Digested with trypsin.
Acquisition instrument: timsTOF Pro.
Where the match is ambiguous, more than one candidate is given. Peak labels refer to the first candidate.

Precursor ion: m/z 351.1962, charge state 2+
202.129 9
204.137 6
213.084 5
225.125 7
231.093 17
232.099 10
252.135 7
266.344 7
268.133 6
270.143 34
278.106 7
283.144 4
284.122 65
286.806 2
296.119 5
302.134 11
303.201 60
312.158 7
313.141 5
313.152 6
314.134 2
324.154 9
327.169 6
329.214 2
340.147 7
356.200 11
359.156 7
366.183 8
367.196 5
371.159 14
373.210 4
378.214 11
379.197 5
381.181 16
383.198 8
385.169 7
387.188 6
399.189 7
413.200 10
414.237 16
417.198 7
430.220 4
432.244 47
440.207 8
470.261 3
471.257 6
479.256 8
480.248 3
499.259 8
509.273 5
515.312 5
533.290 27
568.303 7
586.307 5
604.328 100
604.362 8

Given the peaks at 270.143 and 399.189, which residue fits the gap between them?
Taking the difference yields 129.046, in agreement with glutamate (E), residue mass 129.043.

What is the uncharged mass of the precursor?
700.378 Da, calculated as (m/z − 1.00728) × 2.

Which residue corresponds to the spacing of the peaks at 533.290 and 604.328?
The interval measures 71.038 and matches alanine (A), residue mass 71.037.

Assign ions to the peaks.
y2 = 204.137 | y3 = 303.201 | y4 = 432.244 | y5 = 533.290 | y6 = 604.328 | b3 = 270.143 | b4 = 399.189 | y4-H2O = 414.237 | b3-H2O = 252.135 | b4-H2O = 381.181 | b5-H2O = 480.248 | int ATE-H2O = 284.122 | int ATE = 302.134 | int TEVG = 387.188

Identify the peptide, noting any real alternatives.
PATEVGK
Confidence in the match: very high

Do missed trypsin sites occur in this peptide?
Zero.

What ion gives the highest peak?
The ion observed at m/z 604.328 is y6. It represents the last 6 residues (ATEVGK), charge 1+.

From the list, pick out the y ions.
y2, y3, y4, y5 and y6.